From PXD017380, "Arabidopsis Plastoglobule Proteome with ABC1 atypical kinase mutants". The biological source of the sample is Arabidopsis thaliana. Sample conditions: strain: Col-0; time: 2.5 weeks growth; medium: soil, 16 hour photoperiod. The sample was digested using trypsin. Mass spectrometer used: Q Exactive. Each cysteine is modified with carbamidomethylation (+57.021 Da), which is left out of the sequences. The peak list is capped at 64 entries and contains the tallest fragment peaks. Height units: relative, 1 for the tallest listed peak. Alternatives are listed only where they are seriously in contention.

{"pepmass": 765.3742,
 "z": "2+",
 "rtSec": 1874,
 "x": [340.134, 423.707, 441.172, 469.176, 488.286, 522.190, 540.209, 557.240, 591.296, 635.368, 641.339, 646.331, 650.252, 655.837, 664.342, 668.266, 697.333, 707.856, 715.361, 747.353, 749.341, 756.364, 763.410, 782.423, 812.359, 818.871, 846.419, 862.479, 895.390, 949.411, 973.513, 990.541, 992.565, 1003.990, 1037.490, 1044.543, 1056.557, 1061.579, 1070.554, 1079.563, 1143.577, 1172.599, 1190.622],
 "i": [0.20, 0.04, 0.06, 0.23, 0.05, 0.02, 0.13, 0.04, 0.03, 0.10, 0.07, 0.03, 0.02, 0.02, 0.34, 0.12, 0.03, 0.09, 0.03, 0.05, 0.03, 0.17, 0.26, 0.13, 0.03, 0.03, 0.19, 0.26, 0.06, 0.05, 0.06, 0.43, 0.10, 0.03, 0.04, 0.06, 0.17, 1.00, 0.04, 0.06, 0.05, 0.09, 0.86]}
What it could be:
1. DSHEAQVQFALER, probability 99%
PTMs: none; Chemical formula: C65H100N20O23; Mass error: +4.5 ppm; Bond coverage: 9 of 12; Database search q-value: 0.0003; Neutral mass: 1528.734 Da; Order taken from the database: A10-R13
Annotation: 1061.579 y9, 1190.622 y10, 990.541 y8, 664.342 y11++, 763.410 y6, 862.479 y7, 469.176 b4, 756.364 p-H2O++, 540.209 b5, 668.266 b6, 707.856 y12++, 1172.599 y10-H2O, 441.172 a4, 973.513 y8-NH3, 1044.543 y9-NH3, 895.390 b8, 488.286 y4, 655.837 y11-NH3++, 522.190 b5-H2O, 650.252 b6-H2O